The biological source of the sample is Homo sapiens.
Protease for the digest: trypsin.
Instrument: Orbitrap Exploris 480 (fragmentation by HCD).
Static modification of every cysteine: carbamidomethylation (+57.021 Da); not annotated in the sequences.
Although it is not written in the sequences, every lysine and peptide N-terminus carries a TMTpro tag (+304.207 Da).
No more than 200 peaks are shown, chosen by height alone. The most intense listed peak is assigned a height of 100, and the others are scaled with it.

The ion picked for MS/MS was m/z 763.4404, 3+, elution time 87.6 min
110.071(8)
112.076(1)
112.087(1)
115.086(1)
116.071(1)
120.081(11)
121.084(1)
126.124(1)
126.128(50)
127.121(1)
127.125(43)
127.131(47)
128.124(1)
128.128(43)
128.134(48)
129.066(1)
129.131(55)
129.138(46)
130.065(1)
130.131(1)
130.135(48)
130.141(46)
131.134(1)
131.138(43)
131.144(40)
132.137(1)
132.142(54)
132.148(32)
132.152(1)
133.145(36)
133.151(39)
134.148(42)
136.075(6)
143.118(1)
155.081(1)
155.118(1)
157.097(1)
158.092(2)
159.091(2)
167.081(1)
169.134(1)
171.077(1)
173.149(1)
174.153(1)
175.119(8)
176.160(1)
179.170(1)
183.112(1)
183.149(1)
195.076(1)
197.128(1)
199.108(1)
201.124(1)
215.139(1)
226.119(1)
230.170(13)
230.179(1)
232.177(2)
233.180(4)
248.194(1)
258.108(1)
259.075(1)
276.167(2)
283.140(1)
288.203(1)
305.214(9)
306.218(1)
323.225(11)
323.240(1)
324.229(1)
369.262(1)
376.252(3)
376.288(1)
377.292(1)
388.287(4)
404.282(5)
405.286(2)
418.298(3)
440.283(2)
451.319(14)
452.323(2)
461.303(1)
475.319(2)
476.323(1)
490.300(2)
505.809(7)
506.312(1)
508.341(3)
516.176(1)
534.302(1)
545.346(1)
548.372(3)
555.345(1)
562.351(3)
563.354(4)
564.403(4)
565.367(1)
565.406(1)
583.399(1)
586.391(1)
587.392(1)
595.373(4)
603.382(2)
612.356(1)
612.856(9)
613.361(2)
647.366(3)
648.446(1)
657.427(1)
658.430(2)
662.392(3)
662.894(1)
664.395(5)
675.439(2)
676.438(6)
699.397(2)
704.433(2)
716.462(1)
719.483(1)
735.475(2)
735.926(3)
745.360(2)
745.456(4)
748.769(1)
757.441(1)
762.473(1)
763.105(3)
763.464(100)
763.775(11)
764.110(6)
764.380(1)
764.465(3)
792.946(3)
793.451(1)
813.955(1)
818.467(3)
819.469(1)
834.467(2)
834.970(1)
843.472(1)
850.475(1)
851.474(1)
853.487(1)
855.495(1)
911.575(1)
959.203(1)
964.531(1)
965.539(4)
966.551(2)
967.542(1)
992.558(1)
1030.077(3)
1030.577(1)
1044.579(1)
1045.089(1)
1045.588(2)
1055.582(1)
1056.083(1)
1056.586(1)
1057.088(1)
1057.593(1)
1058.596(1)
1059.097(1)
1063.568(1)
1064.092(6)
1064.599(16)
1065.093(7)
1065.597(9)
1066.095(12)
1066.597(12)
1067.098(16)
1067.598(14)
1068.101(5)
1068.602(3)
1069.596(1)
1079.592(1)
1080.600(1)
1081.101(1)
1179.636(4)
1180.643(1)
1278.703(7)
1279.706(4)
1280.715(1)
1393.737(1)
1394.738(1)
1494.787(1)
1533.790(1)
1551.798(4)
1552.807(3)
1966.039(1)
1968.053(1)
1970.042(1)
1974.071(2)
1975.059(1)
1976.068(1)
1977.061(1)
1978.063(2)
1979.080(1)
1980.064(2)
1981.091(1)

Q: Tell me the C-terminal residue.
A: R = arginine.

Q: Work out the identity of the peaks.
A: 175.12 [y1+], 276.17 [y2+], 490.30 [y4+], 603.38 [y5+], 704.43 [y6+], 818.47 [y7+], 965.54 [y8+], 1064.60 [y9+], 1179.64 [y10+], 1278.70 [y11+], 1393.74 [y12+], 1494.79 [y13+], 1551.80 [y14+], 369.26 [b1++], 505.81 [b4++], 555.35 [b5++], 612.86 [b6++], 662.39 [b7++], 735.93 [b8++], 792.95 [b9++], 843.47 [b10++], 158.09 [y1-NH3+], 1533.79 [y14-H2O+], 834.47 [b10-H2O++], 757.44 [precursor-H2O+++], 112.09 [imm. R-NH3], 120.08 [imm. F], 305.21 [tag ion], 126.12 [reporter ion], 126.13 [reporter ion], 127.12 [reporter ion], 127.13 [reporter ion], 127.13 [reporter ion], 128.12 [reporter ion], 128.13 [reporter ion], 128.13 [reporter ion], 129.13 [reporter ion], 129.14 [reporter ion], 130.13 [reporter ion], 130.14 [reporter ion], 130.14 [reporter ion], 131.13 [reporter ion], 131.14 [reporter ion], 131.14 [reporter ion], 132.14 [reporter ion], 132.14 [reporter ion], 132.15 [reporter ion], 132.15 [reporter ion], 133.15 [reporter ion], 133.15 [reporter ion], 134.15 [reporter ion], 121.08 [imm. F isotope], 306.22 [tag ion isotope], 506.31 [b4++ isotope], 613.36 [b6++ isotope], 662.89 [b7++ isotope], 793.45 [b9++ isotope], 819.47 [y7+ isotope], 834.97 [b10-H2O++ isotope], 1065.60 [y9+ isotope], 1066.60 [y9+ 2nd isotope], 1067.60 [y9+ 3rd isotope], 1180.64 [y10+ isotope], 1279.71 [y11+ isotope], 1280.72 [y11+ 2nd isotope], 1394.74 [y12+ isotope], 1552.81 [y14+ isotope]

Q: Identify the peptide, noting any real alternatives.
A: KGTDVN(+0.98)VFNTILTTR
Estimated probability: 0.99
Lower-ranked matches: none close

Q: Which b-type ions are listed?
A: b1, b4, b5, b6, b7, b8, b9 and b10.

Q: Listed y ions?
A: y1, y2, y4, y5, y6, y7, y8, y9, y10, y11, y12, y13 and y14.

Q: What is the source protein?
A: Annexin A1 (ANXA1, P04083), residues 214 to 228.

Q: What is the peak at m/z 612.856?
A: For m/z 612.856, the assignment is b6++: the first 6 residues (KGTDVN), charge 2+.